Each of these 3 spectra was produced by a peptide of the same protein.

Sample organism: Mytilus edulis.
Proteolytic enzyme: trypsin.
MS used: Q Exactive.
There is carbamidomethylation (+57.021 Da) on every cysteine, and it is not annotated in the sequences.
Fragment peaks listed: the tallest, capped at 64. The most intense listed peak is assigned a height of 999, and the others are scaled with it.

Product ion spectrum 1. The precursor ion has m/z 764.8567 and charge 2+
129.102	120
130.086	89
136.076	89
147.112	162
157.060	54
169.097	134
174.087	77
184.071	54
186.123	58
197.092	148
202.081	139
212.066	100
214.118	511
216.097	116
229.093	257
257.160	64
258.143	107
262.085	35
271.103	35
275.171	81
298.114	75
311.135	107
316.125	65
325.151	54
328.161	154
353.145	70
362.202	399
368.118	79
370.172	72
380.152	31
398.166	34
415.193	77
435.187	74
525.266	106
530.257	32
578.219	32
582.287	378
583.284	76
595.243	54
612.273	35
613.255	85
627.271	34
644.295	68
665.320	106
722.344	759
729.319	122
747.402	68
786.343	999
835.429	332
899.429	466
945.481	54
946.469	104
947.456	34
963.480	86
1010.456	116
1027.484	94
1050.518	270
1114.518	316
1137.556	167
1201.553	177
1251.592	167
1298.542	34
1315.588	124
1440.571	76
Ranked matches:
* VNNSSQIGM[+15.9949]GYSQK, 99%
Labelled peaks:
786.343  y(7)
722.344  y(7)-CH4SO
214.118  b(2)
899.429  y(8)
362.202  y(3)
582.287  y(5)
835.429  y(8)-CH4SO
1114.518  y(10)
1050.518  y(10)-CH4SO
229.093  internal-NN
1201.553  y(11)
1137.556  y(11)-CH4SO
1251.592  y(12)-CH4SO
147.112  y(1)
328.161  b(3)
197.092  b(2)-NH3
202.081  internal-NS
1315.588  y(12)
729.319  y(6)
129.102  y(1)-H2O
216.097  internal-SQ
1010.456  y(9)-NH3
311.135  b(3)-NH3
258.143  y(2)-NH3
525.266  y(4)
665.320  y(6)-CH4SO
1027.484  y(9)
136.076  Y immonium
130.086  y(1)-NH3
613.255  b(6)-NH3
275.171  y(2)
174.087  internal-NS-CO
415.193  b(4)
298.114  internal-NNS-H2O
316.125  internal-NNS
257.160  y(2)-H2O
186.123  a(2)
184.071  internal-NS-H2O
262.085  internal-GM[+15.9949]G
612.273  b(6)-H2O
398.166  b(4)-NH3

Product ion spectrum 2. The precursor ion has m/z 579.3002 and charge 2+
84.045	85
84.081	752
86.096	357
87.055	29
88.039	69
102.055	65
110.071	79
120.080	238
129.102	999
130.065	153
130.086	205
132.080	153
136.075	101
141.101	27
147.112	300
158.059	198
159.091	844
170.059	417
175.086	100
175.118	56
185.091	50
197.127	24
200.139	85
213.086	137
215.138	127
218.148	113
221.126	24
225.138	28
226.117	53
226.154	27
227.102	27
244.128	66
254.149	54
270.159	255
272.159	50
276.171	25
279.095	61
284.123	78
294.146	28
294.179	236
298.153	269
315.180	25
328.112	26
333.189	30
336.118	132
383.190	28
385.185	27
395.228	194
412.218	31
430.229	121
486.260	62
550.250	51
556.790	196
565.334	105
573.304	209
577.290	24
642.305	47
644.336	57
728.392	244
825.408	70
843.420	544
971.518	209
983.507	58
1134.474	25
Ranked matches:
* WKDYGLTFK, 99%
Labelled peaks:
129.102  y(1)-H2O
159.091  W immonium
84.081  K-NH3 immonium
843.420  y(7)
86.096  L/I immonium
147.112  y(1)
298.153  b(2)-NH3
728.392  y(6)
120.080  F immonium
294.179  y(2)
971.518  y(8)
130.086  y(1)-NH3
395.228  y(3)
336.118  internal-DYG
215.138  internal-LT
565.334  y(5)
136.075  Y immonium
825.408  y(7)-H2O
88.039  D immonium
244.128  internal-KD
486.260  y(8) 2+
279.095  internal-DY
254.149  internal-GLT-H2O
272.159  internal-GLT
315.180  b(2)
276.171  y(2)-H2O
197.127  internal-LT-H2O

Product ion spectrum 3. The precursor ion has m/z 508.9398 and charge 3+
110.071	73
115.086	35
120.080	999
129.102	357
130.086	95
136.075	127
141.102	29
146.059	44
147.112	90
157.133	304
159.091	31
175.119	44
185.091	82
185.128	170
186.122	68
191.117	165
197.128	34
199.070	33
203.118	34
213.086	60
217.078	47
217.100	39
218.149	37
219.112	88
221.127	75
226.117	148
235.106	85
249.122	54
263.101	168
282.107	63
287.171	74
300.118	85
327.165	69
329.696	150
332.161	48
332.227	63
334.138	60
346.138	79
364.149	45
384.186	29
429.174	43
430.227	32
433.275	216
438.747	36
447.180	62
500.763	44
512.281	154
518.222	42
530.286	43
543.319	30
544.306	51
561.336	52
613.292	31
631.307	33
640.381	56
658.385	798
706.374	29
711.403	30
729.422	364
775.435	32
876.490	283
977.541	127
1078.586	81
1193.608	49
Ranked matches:
* LAFDTTFAPQTGKK, 99%
Labelled peaks:
120.080  F immonium
658.385  y(6)
729.422  y(7)
129.102  y(1)-H2O
157.133  a(2)
876.490  y(8)
433.275  y(4)
185.128  b(2)
263.101  internal-FD
191.117  internal-AF-CO
512.281  internal-PQTGK
329.696  y(6) 2+
226.117  internal-PQ
977.541  y(9)
130.086  y(1)-NH3
147.112  y(1)
219.112  internal-AF
235.106  internal-FD-CO
1078.586  y(10)
346.138  internal-FDT-H2O
221.127  internal-TF-CO
287.171  internal-TGK
327.165  internal-PQT
186.122  internal-GK
332.227  y(3)
334.138  internal-AFD
640.381  y(6)-H2O
249.122  internal-TF
561.336  y(5)
544.306  y(5)-NH3
1193.608  y(11)
364.149  internal-FDT
438.747  y(8) 2+
631.307  b(6)-H2O
543.319  y(5)-H2O
384.186  internal-PQTG

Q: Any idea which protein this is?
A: VDAC2 (MEDL_32492, A0A8S3SPQ5).

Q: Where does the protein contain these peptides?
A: WKDYGLTFK (102-110), LAFDTTFAPQTGKK (135-148), VNNSSQIGMGYSQK (275-288).

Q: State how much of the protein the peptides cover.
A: 12% of the sequence (37 out of 321 residues).